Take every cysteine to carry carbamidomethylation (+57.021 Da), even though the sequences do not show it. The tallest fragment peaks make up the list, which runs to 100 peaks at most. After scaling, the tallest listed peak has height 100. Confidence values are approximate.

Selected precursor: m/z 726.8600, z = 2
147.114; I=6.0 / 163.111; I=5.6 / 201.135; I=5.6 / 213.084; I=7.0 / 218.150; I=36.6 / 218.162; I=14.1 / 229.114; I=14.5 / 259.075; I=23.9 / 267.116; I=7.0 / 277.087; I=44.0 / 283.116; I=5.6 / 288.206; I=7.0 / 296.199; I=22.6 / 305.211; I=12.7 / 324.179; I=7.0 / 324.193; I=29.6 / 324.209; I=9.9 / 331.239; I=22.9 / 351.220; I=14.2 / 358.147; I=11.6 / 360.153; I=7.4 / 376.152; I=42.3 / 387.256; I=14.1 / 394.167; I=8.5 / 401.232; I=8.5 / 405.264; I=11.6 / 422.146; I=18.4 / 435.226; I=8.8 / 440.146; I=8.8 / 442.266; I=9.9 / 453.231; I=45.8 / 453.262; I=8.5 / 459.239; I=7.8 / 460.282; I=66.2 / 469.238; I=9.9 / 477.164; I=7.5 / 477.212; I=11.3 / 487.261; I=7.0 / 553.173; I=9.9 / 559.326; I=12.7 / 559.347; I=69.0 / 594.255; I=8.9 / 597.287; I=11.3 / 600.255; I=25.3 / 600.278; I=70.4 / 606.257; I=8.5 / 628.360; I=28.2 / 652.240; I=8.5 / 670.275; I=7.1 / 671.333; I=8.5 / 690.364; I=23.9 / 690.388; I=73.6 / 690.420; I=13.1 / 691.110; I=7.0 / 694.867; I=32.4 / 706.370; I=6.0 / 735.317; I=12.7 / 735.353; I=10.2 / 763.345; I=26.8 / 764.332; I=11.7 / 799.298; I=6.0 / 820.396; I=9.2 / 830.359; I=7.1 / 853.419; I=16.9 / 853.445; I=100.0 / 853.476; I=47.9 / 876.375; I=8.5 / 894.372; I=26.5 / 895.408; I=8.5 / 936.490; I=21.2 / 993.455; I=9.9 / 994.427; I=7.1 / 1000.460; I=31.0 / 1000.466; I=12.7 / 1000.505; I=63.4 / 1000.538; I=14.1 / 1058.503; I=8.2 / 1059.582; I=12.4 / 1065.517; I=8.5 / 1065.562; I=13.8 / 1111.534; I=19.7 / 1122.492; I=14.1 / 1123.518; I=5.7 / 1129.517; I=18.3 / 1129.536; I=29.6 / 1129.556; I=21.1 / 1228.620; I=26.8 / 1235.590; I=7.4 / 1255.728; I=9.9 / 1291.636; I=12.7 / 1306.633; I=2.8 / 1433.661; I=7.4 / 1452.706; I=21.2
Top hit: (pyro)-QLVEM(ox)YMVEIAK - confident
Modified residues: cyclisation to pyroglutamate on the N-terminus and oxidation on M5
Mass error: +1.0 ppm
Intensity explained: 51%
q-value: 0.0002
Source protein: IST1 homolog (D915_006997, A0A4E0RWL4)
Interpreted peaks:
147.114  y1
218.150  y2
259.075  int. EM(ox)-H2O
277.087  int. EM(ox)
296.199  a3
324.193  b3
331.239  y3
435.226  b4-H2O
442.266  y4-H2O
453.231  b4
460.282  y4
559.347  y5
600.278  b5
671.333  y11++
690.388  y6
694.867  parent-CH4SO++
763.345  b6
853.445  y7
876.375  b7-H2O
894.372  b7
936.490  y8-CH4SO
993.455  b8
1000.466  y8
1111.534  y9-H2O
1122.492  b9
1129.536  y9
1228.620  y10
1235.590  b10
1306.633  b11

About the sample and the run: The sample under study is from Fasciola hepatica. Proteins were digested with trypsin.